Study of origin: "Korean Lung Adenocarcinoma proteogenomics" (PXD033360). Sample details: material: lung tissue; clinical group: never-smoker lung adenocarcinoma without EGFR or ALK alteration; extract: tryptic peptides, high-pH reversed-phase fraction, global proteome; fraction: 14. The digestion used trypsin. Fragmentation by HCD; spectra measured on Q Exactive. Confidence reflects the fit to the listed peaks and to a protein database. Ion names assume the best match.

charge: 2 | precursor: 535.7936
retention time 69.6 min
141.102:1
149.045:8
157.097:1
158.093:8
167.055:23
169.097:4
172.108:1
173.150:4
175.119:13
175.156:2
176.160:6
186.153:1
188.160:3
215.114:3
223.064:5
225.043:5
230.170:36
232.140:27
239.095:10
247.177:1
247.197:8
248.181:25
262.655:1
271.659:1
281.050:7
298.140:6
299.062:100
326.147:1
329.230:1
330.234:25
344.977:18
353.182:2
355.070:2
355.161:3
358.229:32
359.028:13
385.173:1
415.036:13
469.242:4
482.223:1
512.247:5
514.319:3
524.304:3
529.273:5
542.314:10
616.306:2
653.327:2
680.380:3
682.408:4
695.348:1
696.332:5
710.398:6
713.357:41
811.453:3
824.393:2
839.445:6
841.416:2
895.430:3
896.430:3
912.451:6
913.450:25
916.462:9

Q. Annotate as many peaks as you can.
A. 175.119: y1 +R, 232.140: y2 +G, 529.273: y5 +PAE, 616.306: y6 +S, 713.357: y7 +P, 358.229: b1 +[TMT6plex]-Q, 542.314: b3 +PS, 710.398: b5 +PA, 839.445: b6 +E, 158.093: y1-NH3, 215.114: y2-NH3, 512.247: y5-NH3, 695.348: y7-H2O, 696.332: y7-NH3, 524.304: b3-H2O, 330.234: a1, 514.319: a3, 682.408: a5, 811.453: a6, 298.140: int. PAE, 353.182: int. PSPA, 355.161: int. PAEG, 385.173: int. SPAE, 482.223: int. PSPAE, 230.170: whole tag

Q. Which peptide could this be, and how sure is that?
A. [TMT6plex]-QPSPAEGR
Certainty: 0.99

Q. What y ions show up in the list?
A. y1, y2, y5, y6 and y7.

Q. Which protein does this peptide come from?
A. Methionine--tRNA ligase, cytoplasmic (MARS1, P56192), residues 207 to 214.

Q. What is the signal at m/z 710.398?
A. At m/z 710.398 the ion is b5, which denotes the first 5 residues (QPSPA), charge 1+.

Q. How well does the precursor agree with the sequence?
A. The mass error is +0.7 ppm, as the calculated m/z is 535.7932.